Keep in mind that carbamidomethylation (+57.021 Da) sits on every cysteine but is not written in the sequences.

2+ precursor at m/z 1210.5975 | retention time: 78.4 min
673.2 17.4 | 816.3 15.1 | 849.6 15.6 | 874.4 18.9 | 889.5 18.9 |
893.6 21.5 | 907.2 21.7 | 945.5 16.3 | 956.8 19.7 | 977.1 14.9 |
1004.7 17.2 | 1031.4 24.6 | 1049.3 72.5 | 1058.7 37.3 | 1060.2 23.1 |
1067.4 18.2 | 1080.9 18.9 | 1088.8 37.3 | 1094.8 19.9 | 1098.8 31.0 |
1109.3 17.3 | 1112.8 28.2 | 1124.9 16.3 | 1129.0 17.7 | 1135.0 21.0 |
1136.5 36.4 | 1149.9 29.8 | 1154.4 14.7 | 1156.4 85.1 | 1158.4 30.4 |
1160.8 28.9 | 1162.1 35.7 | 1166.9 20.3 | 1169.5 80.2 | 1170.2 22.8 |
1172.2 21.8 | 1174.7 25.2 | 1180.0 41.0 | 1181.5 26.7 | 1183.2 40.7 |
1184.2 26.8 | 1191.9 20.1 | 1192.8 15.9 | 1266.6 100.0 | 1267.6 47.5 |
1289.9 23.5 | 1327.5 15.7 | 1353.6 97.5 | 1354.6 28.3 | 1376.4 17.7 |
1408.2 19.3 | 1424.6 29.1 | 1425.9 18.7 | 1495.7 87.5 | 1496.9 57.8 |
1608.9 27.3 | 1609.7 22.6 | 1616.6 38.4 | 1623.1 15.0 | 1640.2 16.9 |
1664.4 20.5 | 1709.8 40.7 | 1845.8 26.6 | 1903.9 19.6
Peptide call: ETTDTYTIAASPIFGYLGPSTSK
Confidence: high
Elemental formula: C109H166N24O38
Precursor error: +0.4 ppm
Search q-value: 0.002
Order not fixed by the main ion series: E1-Y6, I13-K23
Interpreted peaks:
1266.6  y12
1353.6  y13
1495.7  y15
1169.5  y11
1049.3  b10-H2O
1496.9  y15 isotope
1267.6  y12 isotope
1709.8  y17
1136.5  b11-H2O
1424.6  y14
1354.6  y13 isotope
1608.9  y16
1609.7  y16 isotope
907.2  b8-H2O
1067.4  b10
1154.4  b11

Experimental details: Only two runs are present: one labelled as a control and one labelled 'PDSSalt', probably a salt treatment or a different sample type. Digest: trypsin. Precursor fragmentation: CID. Fragments were measured at unit resolution, so match them within 0.5 m/z.